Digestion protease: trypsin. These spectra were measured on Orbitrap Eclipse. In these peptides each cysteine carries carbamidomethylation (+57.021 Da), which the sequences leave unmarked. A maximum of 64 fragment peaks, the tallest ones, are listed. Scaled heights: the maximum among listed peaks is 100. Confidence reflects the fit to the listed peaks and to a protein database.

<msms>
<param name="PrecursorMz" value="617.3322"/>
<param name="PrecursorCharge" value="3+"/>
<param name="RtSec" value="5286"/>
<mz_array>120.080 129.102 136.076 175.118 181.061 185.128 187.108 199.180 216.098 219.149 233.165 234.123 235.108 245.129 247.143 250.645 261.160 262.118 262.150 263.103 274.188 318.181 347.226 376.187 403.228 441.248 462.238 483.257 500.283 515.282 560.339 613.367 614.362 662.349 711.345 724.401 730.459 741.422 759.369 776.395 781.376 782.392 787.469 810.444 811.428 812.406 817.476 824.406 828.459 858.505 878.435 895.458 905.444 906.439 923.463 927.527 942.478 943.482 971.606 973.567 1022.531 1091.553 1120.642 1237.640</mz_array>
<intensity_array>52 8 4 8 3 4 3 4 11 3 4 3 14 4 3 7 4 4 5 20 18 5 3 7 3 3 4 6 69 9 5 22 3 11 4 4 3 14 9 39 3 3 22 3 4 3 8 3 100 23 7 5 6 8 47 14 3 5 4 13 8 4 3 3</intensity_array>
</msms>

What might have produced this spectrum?
KSIDAFNFVSQLPEVR (confidence 0.99)

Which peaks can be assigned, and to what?
175.118 (y1) | 274.188 (y2) | 403.228 (y3) | 500.283 (y4) | 250.645 (y4++) | 613.367 (y5) | 741.422 (y6) | 828.459 (y7) | 927.527 (y8) | 515.282 (b5) | 662.349 (b6) | 776.395 (b7) | 923.463 (b8) | 462.238 (b8++) | 1022.531 (b9) | 483.257 (y4-NH3) | 724.401 (y6-NH3) | 810.444 (y7-H2O) | 811.428 (y7-NH3) | 759.369 (b7-NH3) | 905.444 (b8-H2O) | 906.439 (b8-NH3) | 1091.553 (b10-H2O) | 187.108 (int(VS)) | 216.098 (int(SQ)) | 219.149 (int(FV-CO)) | 234.123 (int(FN-CO)) | 247.143 (int(FV)) | 262.118 (int(FN)) | 120.080 (Imm-F)